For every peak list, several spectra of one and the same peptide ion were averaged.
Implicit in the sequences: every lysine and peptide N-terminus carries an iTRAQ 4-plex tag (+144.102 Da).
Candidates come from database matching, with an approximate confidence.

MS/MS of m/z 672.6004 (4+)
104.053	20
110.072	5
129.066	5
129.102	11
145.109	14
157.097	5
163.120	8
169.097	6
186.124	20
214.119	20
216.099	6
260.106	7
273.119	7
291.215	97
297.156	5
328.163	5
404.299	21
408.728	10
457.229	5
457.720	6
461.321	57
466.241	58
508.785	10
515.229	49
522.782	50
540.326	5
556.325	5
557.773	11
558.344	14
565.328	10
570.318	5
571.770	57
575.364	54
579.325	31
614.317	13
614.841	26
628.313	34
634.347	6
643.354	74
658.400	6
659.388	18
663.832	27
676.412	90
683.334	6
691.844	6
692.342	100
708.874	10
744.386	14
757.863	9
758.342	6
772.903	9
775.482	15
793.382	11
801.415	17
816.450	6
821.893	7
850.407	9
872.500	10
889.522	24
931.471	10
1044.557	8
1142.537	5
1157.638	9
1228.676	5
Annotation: [(692.342, "b10^2"), (291.215, "y1"), (676.412, "y5"), (643.354, "b10-H3PO4^2"), (466.241, "b6-H3PO4^2"), (461.321, "y3"), (571.770, "b7^2"), (575.364, "y4"), (522.782, "b7-H3PO4^2"), (515.229, "b6^2"), (628.313, "b8^2"), (579.325, "b8-H3PO4^2"), (663.832, "b9^2"), (614.841, "b9-H3PO4^2"), (889.522, "y7"), (404.299, "y2"), (104.053, "immonium M"), (186.124, "int. VN-CO"), (214.119, "int. VN"), (659.388, "y5-NH3"), (801.415, "b14-H3PO4^2"), (775.482, "y6"), (145.109, "intact tag"), (744.386, "b12-H3PO4^2"), (129.102, "int. GV-CO"), (793.382, "b12^2"), (872.500, "y7-NH3"), (408.728, "b5-H3PO4^2"), (708.874, "b11-H3PO4^2"), (931.471, "b6-H3PO4"), (772.903, "b13-H3PO4^2"), (850.407, "b14^2"), (757.863, "b11^2"), (1157.638, "b8-H3PO4"), (1044.557, "b7-H3PO4"), (821.893, "b13^2"), (260.106, "int. AGM"), (273.119, "int. TNG"), (216.099, "int. TN"), (658.400, "y5-H2O"), (457.720, "b5^2"), (816.450, "b5-H3PO4"), (683.334, "b10-H2O^2"), (129.066, "int. AG"), (157.097, "int. GV"), (1228.676, "b9-H3PO4"), (457.229, "int. DDLL"), (1142.537, "b7"), (328.163, "int. GGVN")]
Potential peptides:
1) TKS[+79.9663]NDDLLAGMAGGVNVTNGIK	55%
2) T[+79.9663]KSNDDLLAGMAGGVNVTNGIK	45%
Positional isomers that this scan does not fully resolve.
Protein: Cytospin-A (Specc1l, Q2KN98)

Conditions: The sample was obtained from Mus musculus. Fragmentation mode: HCD.